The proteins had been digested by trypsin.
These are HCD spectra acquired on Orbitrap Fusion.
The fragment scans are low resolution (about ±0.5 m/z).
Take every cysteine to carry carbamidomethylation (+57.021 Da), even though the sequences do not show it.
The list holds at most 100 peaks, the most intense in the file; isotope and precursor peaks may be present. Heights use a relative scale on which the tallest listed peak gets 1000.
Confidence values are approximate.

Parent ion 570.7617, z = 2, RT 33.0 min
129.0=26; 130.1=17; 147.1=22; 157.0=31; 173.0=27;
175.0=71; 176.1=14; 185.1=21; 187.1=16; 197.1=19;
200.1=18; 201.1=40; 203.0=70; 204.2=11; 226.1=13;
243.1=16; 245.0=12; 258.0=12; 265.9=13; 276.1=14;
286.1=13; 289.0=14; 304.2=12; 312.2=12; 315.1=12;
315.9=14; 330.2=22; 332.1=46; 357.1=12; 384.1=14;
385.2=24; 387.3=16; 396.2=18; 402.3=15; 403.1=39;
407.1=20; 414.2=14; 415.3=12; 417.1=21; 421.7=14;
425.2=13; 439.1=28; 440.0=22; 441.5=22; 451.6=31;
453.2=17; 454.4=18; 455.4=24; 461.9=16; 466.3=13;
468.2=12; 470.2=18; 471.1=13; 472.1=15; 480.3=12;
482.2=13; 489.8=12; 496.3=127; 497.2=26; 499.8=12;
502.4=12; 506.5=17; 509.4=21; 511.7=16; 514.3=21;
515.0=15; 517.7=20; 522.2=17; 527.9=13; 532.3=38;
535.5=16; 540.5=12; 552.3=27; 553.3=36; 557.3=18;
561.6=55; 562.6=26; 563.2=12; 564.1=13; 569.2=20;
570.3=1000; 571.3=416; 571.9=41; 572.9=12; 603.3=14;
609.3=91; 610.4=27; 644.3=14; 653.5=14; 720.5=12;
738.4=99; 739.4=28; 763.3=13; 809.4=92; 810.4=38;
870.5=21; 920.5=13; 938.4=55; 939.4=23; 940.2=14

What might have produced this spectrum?
SDEAELGYTR
Match confidence: near certain, 99%
Competing matches: none found

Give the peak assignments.
185.1 -> b2-H2O+ | 203.0 -> b2+ | 276.1 -> y2+ | 304.2 -> a3+ | 332.1 -> b3+ | 403.1 -> b4+ | 496.3 -> y4+ | 497.2 -> y4+ M+1 | 561.6 -> parent-H2O++ | 609.3 -> y5+ | 610.4 -> y5+ M+1 | 738.4 -> y6+ | 739.4 -> y6+ M+1 | 809.4 -> y7+ | 810.4 -> y7+ M+1 | 938.4 -> y8+ | 939.4 -> y8+ M+1

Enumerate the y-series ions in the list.
y2, y4, y5, y6, y7 and y8.

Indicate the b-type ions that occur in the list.
b2, b3 and b4.

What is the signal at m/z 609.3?
For m/z 609.3, the assignment is y5+: the last 5 residues (LGYTR), charge 1+.

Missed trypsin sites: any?
Zero missed sites.